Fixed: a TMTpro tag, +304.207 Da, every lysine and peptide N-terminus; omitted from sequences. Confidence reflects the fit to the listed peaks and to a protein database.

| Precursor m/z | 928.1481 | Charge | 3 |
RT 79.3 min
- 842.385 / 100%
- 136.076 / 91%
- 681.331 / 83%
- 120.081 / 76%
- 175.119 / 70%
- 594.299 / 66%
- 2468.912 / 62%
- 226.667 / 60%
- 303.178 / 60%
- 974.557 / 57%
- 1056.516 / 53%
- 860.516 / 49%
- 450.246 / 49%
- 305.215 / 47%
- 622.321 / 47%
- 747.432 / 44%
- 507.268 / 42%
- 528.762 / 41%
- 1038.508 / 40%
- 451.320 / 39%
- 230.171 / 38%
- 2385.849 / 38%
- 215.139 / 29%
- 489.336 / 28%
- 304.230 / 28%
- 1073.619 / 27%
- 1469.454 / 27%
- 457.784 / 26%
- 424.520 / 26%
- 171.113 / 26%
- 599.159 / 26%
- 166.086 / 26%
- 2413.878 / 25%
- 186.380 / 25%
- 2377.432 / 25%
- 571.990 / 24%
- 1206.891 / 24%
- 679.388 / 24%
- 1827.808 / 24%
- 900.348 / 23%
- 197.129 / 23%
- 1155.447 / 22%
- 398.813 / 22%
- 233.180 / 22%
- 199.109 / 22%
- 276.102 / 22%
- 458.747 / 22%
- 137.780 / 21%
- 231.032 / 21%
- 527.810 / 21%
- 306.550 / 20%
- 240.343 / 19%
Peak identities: imm(F) 120.08; y1 166.09; whole tag 305.22; b2 489.34; b5 747.43; b6 860.52; b7 974.56; b8 1073.62
Best candidate: LANSGINVM(+15.99)QVADLQSINISGNGF
Confidence: 0.90
Lower-ranked matches: nothing close
PTMs: oxidation on M9
Elemental formula: C113[13C]7H197N31[15N]2O40S
Calculated mass: 2781.4292 Da
Share of listed intensity explained: 18%

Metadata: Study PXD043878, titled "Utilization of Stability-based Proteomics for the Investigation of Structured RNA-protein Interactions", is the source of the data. The biological material was derived from Homo sapiens. Recorded for this sample: strain: LNCaP; material: nuclear lysate. Proteins were proteolysed with trypsin. For these measurements the instrument was Orbitrap Exploris 480 and fragmentation was done by HCD.